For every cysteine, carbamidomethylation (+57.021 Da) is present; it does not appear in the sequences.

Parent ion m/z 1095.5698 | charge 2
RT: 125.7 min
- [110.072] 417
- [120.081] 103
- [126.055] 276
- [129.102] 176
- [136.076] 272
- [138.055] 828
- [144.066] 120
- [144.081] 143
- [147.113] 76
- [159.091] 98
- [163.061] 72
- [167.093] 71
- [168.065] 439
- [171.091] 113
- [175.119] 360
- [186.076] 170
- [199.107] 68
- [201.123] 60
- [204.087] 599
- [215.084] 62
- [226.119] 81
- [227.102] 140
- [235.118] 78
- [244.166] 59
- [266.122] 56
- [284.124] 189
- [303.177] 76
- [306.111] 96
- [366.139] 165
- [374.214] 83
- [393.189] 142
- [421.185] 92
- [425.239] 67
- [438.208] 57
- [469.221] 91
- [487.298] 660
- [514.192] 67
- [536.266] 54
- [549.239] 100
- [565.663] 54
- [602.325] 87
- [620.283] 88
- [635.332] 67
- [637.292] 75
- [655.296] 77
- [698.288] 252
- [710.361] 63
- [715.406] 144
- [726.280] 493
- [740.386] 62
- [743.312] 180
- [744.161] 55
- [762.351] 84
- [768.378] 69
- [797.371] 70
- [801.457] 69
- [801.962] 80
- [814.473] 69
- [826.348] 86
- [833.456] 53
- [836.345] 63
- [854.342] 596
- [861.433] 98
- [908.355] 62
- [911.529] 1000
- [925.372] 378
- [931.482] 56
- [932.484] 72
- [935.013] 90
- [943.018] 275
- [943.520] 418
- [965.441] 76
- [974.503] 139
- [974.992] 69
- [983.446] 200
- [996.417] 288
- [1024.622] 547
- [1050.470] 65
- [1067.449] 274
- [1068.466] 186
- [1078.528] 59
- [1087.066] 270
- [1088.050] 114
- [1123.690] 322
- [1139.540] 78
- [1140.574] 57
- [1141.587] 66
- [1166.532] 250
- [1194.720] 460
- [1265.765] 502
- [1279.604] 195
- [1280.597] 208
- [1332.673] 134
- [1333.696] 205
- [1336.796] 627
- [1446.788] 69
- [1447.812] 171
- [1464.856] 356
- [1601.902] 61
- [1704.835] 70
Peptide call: [Formyl]-NYPEGHQAAAVLPVLDLAQR
P(correct): 0.80
Neutral mass: 2189.125 Da
Matched peaks: 110.07 = H immonium, 136.08 = Y immonium, 175.12 = y_1+, 199.11 = internal PE-CO, 227.10 = internal PE, 266.12 = internal HQ, 284.12 = internal PEG, 303.18 = y_2+, 306.11 = b_2+, 374.21 = y_3+, 421.19 = internal PEGH, 425.24 = internal PVLD, 487.30 = y_4+, 514.19 = b_4-H2O+, 549.24 = internal PEGHQ, 602.33 = y_5+, 620.28 = internal PEGHQA, 698.29 = a_6+, 715.41 = y_6+, 726.28 = b_6+, 801.46 = y_15++, 801.96 = y_15++ M+1, 814.47 = y_7+, 826.35 = a_7+, 836.35 = b_7-H2O+, 854.34 = b_7+, 908.36 = b_8-NH3+, 911.53 = y_8+, 925.37 = b_8+, 943.02 = y_18++, 943.52 = y_18++ M+1, 996.42 = b_9+, 1024.62 = y_9+, 1067.45 = b_10+, 1087.07 = parent-NH3++, 1123.69 = y_10+, 1166.53 = b_11+, 1194.72 = y_11+, 1265.77 = y_12+, 1279.60 = b_12+, 1280.60 = b_12+ M+1, 1336.80 = y_13+, 1447.81 = y_14-NH3+, 1464.86 = y_14+, 1601.90 = y_15+

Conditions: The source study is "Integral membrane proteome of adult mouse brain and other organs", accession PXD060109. Origin (species): Mus musculus. The sample: genotype: wild type; material: kidney; extract: integral membrane fraction (carbonate-extracted); time: adult. The digest was prepared with trypsin.